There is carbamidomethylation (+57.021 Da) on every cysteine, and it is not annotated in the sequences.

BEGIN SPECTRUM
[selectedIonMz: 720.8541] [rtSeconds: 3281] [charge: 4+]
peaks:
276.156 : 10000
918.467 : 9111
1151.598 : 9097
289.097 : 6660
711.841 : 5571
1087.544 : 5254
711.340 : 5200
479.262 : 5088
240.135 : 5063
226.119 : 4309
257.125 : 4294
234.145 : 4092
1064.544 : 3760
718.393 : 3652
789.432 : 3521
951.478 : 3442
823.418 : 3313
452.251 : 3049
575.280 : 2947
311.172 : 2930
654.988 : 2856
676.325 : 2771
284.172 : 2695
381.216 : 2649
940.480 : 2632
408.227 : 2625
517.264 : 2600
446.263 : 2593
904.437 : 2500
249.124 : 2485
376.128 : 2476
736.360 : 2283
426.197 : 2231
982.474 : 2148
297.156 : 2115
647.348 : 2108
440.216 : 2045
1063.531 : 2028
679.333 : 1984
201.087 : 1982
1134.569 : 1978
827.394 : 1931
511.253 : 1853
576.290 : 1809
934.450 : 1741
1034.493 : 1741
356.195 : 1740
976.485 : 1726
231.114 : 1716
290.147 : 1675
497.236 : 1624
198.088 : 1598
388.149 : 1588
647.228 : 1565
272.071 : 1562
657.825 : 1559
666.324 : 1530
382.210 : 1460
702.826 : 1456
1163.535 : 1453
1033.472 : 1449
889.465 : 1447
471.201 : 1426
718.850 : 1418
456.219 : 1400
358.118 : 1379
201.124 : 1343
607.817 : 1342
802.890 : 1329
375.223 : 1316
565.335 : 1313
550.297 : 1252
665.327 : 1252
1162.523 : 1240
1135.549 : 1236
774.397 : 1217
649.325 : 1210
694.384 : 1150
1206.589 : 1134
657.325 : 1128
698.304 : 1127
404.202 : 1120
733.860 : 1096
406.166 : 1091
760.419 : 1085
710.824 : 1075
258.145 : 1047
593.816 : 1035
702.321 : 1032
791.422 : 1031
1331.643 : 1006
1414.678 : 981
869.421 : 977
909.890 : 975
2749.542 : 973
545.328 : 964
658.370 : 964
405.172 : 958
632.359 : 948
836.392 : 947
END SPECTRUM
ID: no confident match
Observed mass: 2879.387 Da

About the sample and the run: Organism of origin: Mus musculus. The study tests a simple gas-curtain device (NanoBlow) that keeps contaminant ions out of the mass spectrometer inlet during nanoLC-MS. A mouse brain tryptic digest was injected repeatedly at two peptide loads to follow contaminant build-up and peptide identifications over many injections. Experimental condition: material: brain tryptic digest; dose: 100 ng peptide injected. Enzyme used for proteolysis: trypsin. Mass spectrometer Q Exactive, fragmentation HCD.